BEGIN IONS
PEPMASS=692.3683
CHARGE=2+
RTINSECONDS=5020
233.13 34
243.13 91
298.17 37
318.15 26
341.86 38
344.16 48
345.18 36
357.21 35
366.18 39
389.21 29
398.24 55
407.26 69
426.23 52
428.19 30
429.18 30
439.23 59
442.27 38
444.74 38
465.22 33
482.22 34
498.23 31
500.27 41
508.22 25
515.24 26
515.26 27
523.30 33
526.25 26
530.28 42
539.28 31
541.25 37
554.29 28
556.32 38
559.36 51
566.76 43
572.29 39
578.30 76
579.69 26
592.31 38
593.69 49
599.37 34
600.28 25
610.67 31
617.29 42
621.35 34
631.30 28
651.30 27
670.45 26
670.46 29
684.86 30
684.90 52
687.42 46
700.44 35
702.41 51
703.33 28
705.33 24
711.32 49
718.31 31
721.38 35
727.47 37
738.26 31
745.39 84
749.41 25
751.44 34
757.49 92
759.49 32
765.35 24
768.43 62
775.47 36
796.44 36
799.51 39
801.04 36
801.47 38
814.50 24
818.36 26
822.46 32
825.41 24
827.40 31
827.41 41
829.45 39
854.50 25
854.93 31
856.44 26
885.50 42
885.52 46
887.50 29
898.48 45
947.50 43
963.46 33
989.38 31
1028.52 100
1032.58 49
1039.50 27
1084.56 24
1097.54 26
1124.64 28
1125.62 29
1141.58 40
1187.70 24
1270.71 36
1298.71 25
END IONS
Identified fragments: y(3) +FLK at 407.26; y(5) +VN(deam) at 621.35; y(6) +F at 768.43; y(8) +ME at 1028.52; y(9) +I at 1141.58; b(2) +LE at 243.13
Candidates:
1. LEIMEFVN(deam)FLK - low, 45%
2. other - low, 55%

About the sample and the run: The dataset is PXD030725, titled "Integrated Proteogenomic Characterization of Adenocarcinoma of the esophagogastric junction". The sample was taken from Homo sapiens. Sample conditions: material: esophagogastric junction tissue. The peptides result from digestion with trypsin. The spectra were recorded on autoflex.